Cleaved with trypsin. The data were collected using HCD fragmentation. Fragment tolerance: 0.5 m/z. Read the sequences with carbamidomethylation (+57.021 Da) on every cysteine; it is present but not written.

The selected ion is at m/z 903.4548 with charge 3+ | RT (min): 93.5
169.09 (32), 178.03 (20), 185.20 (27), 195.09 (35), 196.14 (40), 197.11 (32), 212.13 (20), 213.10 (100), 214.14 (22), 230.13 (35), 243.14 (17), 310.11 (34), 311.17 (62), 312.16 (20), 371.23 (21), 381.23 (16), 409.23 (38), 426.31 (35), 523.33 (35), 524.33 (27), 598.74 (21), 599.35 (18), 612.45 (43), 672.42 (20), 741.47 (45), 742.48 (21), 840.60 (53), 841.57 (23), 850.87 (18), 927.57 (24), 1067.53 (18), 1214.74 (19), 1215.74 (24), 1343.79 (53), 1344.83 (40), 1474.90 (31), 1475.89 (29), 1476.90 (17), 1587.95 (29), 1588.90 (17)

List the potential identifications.
IVYHVEVSGTEEMLLEQLPDPVNP (99%)

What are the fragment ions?
185.20 a2; 212.13 y2-H2O; 213.10 b2; 230.13 y2; 311.17 y3-H2O; 371.23 b6 2+; 426.31 y4; 612.45 b5; 672.42 b12 2+; 741.47 b6; 742.48 b6 isotope; 840.60 b7; 841.57 b7 isotope; 850.87 b15 2+; 927.57 b8; 1067.53 b10-H2O; 1214.74 b11; 1343.79 b12; 1344.83 b12 isotope; 1474.90 b13; 1475.89 b13 isotope; 1587.95 b14; 1588.90 b14 isotope